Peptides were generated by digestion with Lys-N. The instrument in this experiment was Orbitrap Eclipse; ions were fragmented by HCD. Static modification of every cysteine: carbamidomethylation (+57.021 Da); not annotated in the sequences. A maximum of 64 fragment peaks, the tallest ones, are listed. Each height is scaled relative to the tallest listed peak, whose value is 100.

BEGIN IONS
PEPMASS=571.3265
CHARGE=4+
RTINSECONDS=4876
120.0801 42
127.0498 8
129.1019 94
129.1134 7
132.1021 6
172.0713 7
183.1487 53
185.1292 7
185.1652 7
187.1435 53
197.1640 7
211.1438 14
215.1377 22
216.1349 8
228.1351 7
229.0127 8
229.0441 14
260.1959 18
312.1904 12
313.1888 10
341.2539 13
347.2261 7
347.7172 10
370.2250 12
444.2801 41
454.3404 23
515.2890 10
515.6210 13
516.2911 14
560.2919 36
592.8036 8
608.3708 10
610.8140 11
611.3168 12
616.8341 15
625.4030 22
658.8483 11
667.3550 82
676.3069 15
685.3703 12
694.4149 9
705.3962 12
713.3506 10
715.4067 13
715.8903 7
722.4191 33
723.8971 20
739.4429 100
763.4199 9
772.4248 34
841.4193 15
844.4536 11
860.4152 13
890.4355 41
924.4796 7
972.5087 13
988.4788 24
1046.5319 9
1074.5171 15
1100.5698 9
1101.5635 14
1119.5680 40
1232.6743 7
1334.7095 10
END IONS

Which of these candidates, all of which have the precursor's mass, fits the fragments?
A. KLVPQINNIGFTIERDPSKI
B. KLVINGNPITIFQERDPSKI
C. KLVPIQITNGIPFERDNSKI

B fits best. In terms of matched b and y ions, the counts are 7 for A, 20 for B and 4 for C.

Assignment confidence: very strong, 99%
Fragment assignments:
- imm F, 120.08
- imm R, 129.11
- y1, 132.10
- int NG, 172.07
- int PI-CO, 183.15
- int IT-CO, 187.14
- int PI, 211.14
- int IT, 215.14
- int SK, 216.13
- int IN, 228.14
- y2, 260.20
- int PIT, 312.19
- int PSK, 313.19
- b3, 341.25
- y3, 347.23
- b7++, 370.23
- y4, 444.28
- b4, 454.34
- y13+++, 515.29
- y13+++ M+1, 515.62
- y9++, 560.29
- b6-NH3, 608.37
- y10++, 616.83
- b6, 625.40
- y11-NH3++, 658.85
- y11++, 667.36
- y6, 715.41
- b7-NH3, 722.42
- y12++, 723.90
- b7, 739.44
- y13-H2O++, 763.42
- y13++, 772.42
- y7, 844.45
- y8, 972.51
- y9-H2O, 1101.56
- y9, 1119.57
- y10, 1232.67